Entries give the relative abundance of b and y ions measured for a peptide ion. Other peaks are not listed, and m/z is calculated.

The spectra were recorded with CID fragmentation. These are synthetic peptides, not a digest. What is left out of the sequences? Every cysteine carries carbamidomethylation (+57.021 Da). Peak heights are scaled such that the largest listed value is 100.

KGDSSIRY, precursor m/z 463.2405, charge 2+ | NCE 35
182.081 1 y1
186.124 3 b2
301.151 13 b3
338.182 4 y2
370.682 4 y6++
372.704 14 b7++
388.183 2 b4
451.266 4 y3
538.298 7 y4
588.299 4 b6
625.330 33 y5
740.357 20 y6
797.379 100 y7

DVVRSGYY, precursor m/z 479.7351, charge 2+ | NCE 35
182.081 53 y1
215.103 24 b2
279.156 2 b5++
307.666 3 b6++
314.171 6 b3
345.145 8 y2
372.687 2 y6++
389.198 9 b7++
402.166 2 y3
422.222 2 y7++
470.272 100 b4
489.198 7 y4
557.304 2 b5
614.326 8 b6
645.299 23 y5
744.367 62 y6
777.389 72 b7

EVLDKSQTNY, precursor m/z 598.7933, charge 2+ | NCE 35
182.081 32 y1
229.118 39 b2
293.166 2 b5++
296.124 45 y2
342.202 20 b3
397.172 41 y3
451.235 5 b8++
457.229 18 b4
484.738 61 y8++
508.256 84 b9++
525.230 11 y4
534.272 9 y9++
585.324 18 b5
612.262 23 y5
672.356 7 b6
740.357 36 y6
800.415 25 b7
855.384 66 y7
901.463 32 b8
968.468 100 y8
1015.505 18 b9

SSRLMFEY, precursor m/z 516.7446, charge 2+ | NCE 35
182.081 37 y1
311.124 7 y2
331.172 5 b3
361.686 4 b6++
426.208 30 b7++
444.257 6 b4
458.192 24 y3
575.297 46 b5
589.233 3 y4
702.317 3 y5
722.365 41 b6
851.408 100 b7
858.418 2 y6

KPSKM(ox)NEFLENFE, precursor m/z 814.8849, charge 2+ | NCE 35
295.129 14 y2
313.187 3 b3
409.172 12 y3
441.282 6 b4
489.739 3 b8++
538.214 15 y4
546.281 6 b9++
588.317 7 b5
610.803 27 b10++
651.298 20 y5
658.795 6 y10++
667.824 52 b11++
702.360 10 b6
741.358 100 b12++
750.837 40 y12++
798.367 15 y6
831.403 22 b7
927.409 3 y7
978.471 35 b8
1041.452 4 y8
1091.555 53 b9
1188.488 5 y9
1220.598 56 b10
1316.583 9 y10
1334.641 10 b11
1403.615 15 y11
1500.667 5 y12

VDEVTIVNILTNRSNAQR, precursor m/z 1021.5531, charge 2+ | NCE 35
344.145 2 b3
575.290 4 y5
693.384 2 y12++
749.926 2 y13++
800.450 1 y14++
849.984 18 y15++
914.505 100 y16++
946.481 1 y8
972.019 2 y17++
983.541 2 b9
1286.692 1 y11
1467.817 2 b13
1867.987 4 b17

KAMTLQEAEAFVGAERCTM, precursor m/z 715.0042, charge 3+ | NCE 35
251.106 6 y2
331.180 4 b3
411.137 8 y3
412.673 4 y7++
437.229 4 b8++
462.207 6 y8++
501.750 2 b9++
535.742 2 y9++
537.268 8 b10++
545.312 4 b5
567.238 17 y4
571.260 4 y10++
610.803 23 b11++
635.781 45 y11++
660.337 62 b12++
671.300 6 y12++
673.370 11 b6
688.848 21 b13++
696.280 43 y5
724.366 6 b14++
735.821 6 y13++
767.317 11 y6
788.887 19 b15++
802.413 2 b7
824.339 47 y7
866.938 64 b16++
873.450 15 b8
923.407 15 y8
946.953 62 b17++
972.437 2 y17++
997.477 100 b18++
1002.492 4 b9
1007.955 23 y18++
1070.476 2 y9
1073.530 4 b10
1220.598 4 b11
1319.666 2 b12

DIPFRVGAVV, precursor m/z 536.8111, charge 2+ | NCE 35
229.118 2 b2
364.708 1 b6++
422.756 100 y8++
428.737 1 b8++
444.282 1 y5
478.272 22 b9++
629.341 1 b5
728.409 1 b6
747.451 1 y7
844.504 11 y8
856.468 2 b8
955.536 2 b9

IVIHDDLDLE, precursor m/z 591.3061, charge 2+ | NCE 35
213.160 2 b2
261.145 10 y2
326.244 8 b3
376.171 3 y3
403.724 3 b7++
428.688 10 y7++
461.237 10 b8++
463.303 2 b4
485.230 7 y8++
489.255 5 y4
517.779 24 b9++
534.764 20 y9++
578.330 2 b5
693.357 3 b6
806.441 14 b7
856.368 100 y7
921.468 49 b8
969.452 15 y8
1034.552 51 b9